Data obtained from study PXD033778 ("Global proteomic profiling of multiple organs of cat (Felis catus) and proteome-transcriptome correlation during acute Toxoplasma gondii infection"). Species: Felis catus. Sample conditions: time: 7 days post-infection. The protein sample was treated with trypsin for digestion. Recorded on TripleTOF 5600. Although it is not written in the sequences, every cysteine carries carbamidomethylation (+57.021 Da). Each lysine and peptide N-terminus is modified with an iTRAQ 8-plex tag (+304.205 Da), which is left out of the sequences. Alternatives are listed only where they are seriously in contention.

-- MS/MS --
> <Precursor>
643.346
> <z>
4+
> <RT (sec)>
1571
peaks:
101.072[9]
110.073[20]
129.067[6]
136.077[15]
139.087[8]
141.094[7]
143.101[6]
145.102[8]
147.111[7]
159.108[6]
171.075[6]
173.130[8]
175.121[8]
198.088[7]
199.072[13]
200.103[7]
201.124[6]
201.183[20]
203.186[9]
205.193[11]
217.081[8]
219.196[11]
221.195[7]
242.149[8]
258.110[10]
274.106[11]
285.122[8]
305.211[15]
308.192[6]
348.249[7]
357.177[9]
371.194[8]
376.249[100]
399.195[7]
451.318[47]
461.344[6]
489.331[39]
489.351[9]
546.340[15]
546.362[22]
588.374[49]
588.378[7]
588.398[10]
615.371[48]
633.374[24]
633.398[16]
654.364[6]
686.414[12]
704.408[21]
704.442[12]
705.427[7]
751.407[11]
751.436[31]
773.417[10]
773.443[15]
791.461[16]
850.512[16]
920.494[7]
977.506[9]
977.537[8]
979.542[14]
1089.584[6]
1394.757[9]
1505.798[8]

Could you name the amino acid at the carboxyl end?
Lysine, written K.

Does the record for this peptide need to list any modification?
None.

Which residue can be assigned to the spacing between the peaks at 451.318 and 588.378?
Observed 137.060, residue mass 137.059, matched to histidine (H).

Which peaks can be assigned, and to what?
376.249 (b(1)); 615.371 (b(4)-18); 451.318 (y(1)); 489.331 (b(2)); 751.436 (y(3)); 546.362 (b(3)); 110.073 (Imm-H); 850.512 (y(4)); 633.398 (b(4)); 791.461 (b(6)); 305.211 (tag ion); 773.443 (b(6)-18); 136.077 (Imm-Y); 979.542 (y(5)); 199.072 (int. SE-18); 686.414 (b(5)-18); 258.110 (int. QE); 1394.757 (y(9)); 357.177 (int. QEV); 101.072 (Imm-Q); 977.506 (b(8)); 217.081 (int. SE); 371.194 (int. LQE); 242.149 (int. LQ); 173.130 (int. SL-28); 1505.798 (y(10)-17); 348.249 (a(1)); 200.103 (int. AQ); 920.494 (b(7)); 588.378 (y(2)); 1089.584 (y(6)-18); 461.344 (a(2)); 654.364 (y(8)^2); 129.067 (int. GA); 201.124 (int. SL)

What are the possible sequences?
1. AIGSASEGAQSSLQEVYHK (confident)